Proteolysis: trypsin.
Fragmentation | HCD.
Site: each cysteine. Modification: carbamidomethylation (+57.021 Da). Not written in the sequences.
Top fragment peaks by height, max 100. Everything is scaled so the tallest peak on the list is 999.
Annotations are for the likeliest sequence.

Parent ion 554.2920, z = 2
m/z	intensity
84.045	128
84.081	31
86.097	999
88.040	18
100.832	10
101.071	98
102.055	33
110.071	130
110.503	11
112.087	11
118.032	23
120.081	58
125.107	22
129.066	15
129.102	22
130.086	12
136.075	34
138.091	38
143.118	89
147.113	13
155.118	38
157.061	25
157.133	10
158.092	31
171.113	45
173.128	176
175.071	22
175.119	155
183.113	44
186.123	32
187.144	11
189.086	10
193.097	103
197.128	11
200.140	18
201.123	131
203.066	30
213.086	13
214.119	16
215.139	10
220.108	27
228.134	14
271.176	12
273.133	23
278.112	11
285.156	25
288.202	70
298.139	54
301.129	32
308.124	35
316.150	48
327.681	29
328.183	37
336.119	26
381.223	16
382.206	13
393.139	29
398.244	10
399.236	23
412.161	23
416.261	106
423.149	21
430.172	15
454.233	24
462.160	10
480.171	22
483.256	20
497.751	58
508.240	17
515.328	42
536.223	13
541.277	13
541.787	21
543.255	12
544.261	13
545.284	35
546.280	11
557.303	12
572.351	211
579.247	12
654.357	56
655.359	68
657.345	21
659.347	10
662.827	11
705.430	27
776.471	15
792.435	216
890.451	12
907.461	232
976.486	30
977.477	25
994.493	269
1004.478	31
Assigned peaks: none made
Possible sequences: unassigned
Precursor neutral mass: 1106.569 Da